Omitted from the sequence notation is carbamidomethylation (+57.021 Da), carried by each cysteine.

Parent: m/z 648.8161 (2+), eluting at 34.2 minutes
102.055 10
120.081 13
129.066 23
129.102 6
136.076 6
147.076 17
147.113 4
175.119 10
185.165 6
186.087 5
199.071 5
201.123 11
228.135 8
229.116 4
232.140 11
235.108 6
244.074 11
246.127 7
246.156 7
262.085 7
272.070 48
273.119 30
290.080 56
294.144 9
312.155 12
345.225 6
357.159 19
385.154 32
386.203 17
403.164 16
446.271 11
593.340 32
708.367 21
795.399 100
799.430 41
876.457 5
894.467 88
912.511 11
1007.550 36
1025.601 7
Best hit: ECIVSDFTIGR (confident, 99%)
PTMs: only the fixed ones | Theoretical neutral mass: 1295.6180 Da | Error: -0.3 ppm | Cleavages seen: 9 of 10 | Neutral mass: 1295.618 Da | Residues whose order the peaks leave open: E1-C2
Peaks accounted for: a1 at 102.055; F immonium at 120.081; y1 at 175.119; y2 at 232.140; a2 at 262.085; b2-H2O at 272.070; b2 at 290.080; y3 at 345.225; b3-H2O at 385.154; b3 at 403.164; y4 at 446.271; y5 at 593.340; y6 at 708.367; y7 at 795.399; y8-H2O at 876.457; y8 at 894.467; y9 at 1007.550

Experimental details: The origin of the sample is Homo sapiens. Sample details: run type: fraction series; strain: Hep3B; material: cells; health: hepatocellular carcinoma; method: Q Exactive, data-dependent LC-MS/MS; fraction: fraction 3. Acquired with HCD fragmentation.